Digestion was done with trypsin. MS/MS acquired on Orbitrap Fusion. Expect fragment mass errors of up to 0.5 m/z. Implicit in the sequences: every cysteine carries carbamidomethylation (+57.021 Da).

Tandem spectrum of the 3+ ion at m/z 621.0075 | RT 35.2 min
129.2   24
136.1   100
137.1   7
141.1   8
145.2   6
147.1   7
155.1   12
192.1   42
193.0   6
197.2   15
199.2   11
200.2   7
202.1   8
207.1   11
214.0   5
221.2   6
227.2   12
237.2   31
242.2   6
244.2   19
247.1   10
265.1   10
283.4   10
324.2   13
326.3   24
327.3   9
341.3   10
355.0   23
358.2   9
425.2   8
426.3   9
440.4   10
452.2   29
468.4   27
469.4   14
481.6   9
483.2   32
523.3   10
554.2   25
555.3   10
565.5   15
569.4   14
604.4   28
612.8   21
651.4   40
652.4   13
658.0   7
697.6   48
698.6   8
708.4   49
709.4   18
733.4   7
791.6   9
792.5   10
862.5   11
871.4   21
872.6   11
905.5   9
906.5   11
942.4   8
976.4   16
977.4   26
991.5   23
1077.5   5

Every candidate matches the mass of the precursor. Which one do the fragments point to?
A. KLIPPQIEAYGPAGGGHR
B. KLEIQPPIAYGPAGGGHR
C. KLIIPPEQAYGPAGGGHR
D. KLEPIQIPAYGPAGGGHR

Which one? C, KLIIPPEQAYGPAGGGHR.

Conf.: almost certain
Fragment assignments:
immonium Y: 136.1
b2: 242.2
b5++: 283.4
y7++: 326.3
y4: 426.3
a4: 440.4
b4: 468.4
y5: 483.2
y6: 554.2
y6 iso1: 555.3
b5: 565.5
y7: 651.4
y7 iso1: 652.4
y14++: 697.6
y8: 708.4
y8 iso1: 709.4
b7: 791.6
y9: 871.4
y9 iso1: 872.6
y10: 942.4